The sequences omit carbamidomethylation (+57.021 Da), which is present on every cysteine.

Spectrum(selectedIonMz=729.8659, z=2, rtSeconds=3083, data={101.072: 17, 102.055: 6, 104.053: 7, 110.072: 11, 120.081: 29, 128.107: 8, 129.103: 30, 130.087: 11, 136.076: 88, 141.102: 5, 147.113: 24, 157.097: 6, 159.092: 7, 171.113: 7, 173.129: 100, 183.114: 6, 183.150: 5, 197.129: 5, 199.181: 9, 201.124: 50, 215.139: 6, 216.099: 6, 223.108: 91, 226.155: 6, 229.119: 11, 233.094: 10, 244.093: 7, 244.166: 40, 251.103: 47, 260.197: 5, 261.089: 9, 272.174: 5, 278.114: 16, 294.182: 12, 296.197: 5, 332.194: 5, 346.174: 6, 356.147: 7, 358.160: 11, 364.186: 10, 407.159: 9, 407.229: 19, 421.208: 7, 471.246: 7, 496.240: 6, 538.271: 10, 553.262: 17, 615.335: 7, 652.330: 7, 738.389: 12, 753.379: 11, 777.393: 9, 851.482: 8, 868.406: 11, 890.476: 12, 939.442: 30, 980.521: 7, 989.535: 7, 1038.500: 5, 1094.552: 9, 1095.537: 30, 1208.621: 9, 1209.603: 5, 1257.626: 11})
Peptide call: SYLGVADTVGSDFK
Conf.: 0.90
Molecular formula: C65H99N15O23
Theoretical neutral mass: 1457.7038 Da
Intensity explained: 66%
Bonds covered: 11 of 13
Residues the ladder does not order: S1-Y2, S11-D12
What each peak is: 120.08 = imm. F, 129.10 = y1-H2O, 130.09 = y1-NH3, 136.08 = imm. Y, 147.11 = y1, 157.10 = int. GV, 171.11 = int. LG, 173.13 = int. TV-CO, 183.11 = int. TV-H2O, 201.12 = int. TV, 223.11 = a2, 233.09 = b2-H2O, 251.10 = b2, 294.18 = y2, 346.17 = b3-H2O, 364.19 = b3, 407.16 = int. GSDF, 421.21 = b4, 496.24 = y4, 553.26 = y5, 652.33 = y6, 753.38 = y7, 868.41 = y8, 939.44 = y9, 1095.54 = y11, 1208.62 = y12

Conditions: The proteins had been digested by trypsin. Acquired with HCD fragmentation.